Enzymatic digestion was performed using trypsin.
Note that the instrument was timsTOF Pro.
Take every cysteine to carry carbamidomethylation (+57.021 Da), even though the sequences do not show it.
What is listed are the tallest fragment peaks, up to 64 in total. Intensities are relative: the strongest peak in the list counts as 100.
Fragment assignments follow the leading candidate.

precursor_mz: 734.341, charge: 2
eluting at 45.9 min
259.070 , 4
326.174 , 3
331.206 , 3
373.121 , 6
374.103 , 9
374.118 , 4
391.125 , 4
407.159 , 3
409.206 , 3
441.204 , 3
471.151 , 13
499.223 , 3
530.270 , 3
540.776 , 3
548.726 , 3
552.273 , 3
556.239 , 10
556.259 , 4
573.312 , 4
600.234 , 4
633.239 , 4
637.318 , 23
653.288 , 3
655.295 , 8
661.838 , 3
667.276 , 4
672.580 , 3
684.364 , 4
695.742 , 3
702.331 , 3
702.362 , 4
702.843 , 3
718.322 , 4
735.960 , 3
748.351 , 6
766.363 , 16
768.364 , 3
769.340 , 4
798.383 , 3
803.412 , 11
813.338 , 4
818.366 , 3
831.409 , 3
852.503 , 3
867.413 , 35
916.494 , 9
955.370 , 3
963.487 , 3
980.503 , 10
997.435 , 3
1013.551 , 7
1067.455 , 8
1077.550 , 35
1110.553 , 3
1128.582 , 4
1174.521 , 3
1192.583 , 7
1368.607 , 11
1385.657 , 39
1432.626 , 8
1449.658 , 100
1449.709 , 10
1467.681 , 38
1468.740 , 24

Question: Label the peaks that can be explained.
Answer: 637.318 y5, 766.363 y6 +E, 867.413 y7 +T, 980.503 y8 +L, 1077.550 y9 +P, 1192.583 y10 +D, 391.125 b3 +QM(+15.99)D, 702.362 y6-CH4SO, 748.351 y6-H2O, 803.412 y7-CH4SO, 916.494 y8-CH4SO, 963.487 y8-NH3, 1013.551 y9-CH4SO, 530.270 y9-H2O++, 1128.582 y10-CH4SO, 259.070 b2-NH3, 373.121 b3-H2O, 374.103 b3-NH3, 471.151 b4-NH3, 813.338 b7-H2O

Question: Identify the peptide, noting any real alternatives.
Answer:
1. QM(+15.99)DPLTEELM(+15.99)TK | very strong, 99%

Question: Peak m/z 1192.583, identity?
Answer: You are looking at y10 at m/z 1192.583, which corresponds to the last 10 residues (DPLTEELMTK), charge 1+.

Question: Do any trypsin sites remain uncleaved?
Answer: None were missed.